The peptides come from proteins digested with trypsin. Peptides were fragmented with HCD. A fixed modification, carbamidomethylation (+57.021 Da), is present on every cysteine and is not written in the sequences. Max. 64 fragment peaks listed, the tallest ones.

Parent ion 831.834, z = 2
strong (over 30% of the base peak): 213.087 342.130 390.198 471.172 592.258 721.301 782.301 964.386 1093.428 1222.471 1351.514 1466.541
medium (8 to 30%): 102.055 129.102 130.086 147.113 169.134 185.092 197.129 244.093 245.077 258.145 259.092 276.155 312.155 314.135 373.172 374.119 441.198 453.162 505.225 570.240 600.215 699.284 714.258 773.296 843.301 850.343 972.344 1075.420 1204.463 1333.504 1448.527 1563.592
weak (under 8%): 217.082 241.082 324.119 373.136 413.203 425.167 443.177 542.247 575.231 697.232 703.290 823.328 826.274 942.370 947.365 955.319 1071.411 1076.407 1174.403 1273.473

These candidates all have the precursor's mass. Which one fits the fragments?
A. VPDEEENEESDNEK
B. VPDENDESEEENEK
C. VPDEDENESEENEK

A.

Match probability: 0.99
Matched peaks:
782.301 → y13++
213.087 → internal PD
1466.541 → y12+
964.386 → y8+
592.258 → y5+
471.172 → internal PDEE
342.130 → internal PDE
1093.428 → y9+
721.301 → y6+
1222.471 → y10+
390.198 → y3+
1351.514 → y11+
169.134 → a2+
147.113 → y1+
600.215 → internal PDEEE
850.343 → y7+
276.155 → y2+
185.092 → internal PD-CO
773.296 → y13-H2O++
258.145 → y2-H2O+
129.102 → y1-H2O+
505.225 → y4+
197.129 → b2+
441.198 → b4+
245.077 → internal DE
312.155 → b3+
1563.592 → y13+
130.086 → y1-NH3+
570.240 → b5+
244.093 → internal EN
1075.420 → y9-H2O+
373.172 → y3-NH3+
374.119 → internal DEE
1333.504 → y11-H2O+
714.258 → internal PDEEEN
699.284 → b6+
1204.463 → y10-H2O+
259.092 → internal EE
102.055 → Imm-E
1448.527 → y12-H2O+
373.136 → internal EEN
413.203 → a4+
1076.407 → y9-NH3+
241.082 → internal EE-H2O
947.365 → y8-NH3+
217.082 → internal ES
1273.473 → b11+
942.370 → b8+
542.247 → a5+
703.290 → y6-H2O+
823.328 → prec-NH3++
575.231 → y5-NH3+
324.119 → internal PDE-H2O
1071.411 → b9+